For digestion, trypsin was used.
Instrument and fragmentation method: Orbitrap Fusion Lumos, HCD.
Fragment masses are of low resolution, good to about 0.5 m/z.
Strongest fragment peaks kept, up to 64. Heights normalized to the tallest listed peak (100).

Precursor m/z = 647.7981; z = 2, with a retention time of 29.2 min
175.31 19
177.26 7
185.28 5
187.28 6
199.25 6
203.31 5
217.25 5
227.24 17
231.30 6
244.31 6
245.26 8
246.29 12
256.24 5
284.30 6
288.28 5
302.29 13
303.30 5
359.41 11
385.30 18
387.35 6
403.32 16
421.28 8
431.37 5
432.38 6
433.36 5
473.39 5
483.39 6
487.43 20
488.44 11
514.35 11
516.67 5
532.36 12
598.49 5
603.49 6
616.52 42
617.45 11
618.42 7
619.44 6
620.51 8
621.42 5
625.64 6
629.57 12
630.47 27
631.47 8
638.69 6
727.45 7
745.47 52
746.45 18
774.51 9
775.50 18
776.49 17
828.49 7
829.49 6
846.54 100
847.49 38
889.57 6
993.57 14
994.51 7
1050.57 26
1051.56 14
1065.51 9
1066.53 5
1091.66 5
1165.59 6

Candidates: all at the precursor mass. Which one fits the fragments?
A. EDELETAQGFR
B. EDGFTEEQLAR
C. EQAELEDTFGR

B. b and y ions with a match: 6 for A, 12 for B and 3 for C.

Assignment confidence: very high, 99%
Matched peaks: y1 +R = 175.31; y2 +A = 246.29; y3 +L = 359.41; y4 +Q = 487.43; y5 +E = 616.52; y6 +E = 745.47; y7 +T = 846.54; y8 +F = 993.57; y9 +G = 1050.57; y10 +D = 1165.59; b2 +ED = 245.26; b3 +G = 302.29; y5-H2O = 598.49; y6-H2O = 727.45; y7-H2O = 828.49; b2-H2O = 227.24; b3-H2O = 284.30; b4-H2O = 431.37; b5-H2O = 532.36; a2 = 217.25; a4 = 421.28; y5 iso1 = 617.45; y6 iso1 = 746.45; y7 iso1 = 847.49; y8 iso1 = 994.51; y9 iso1 = 1051.56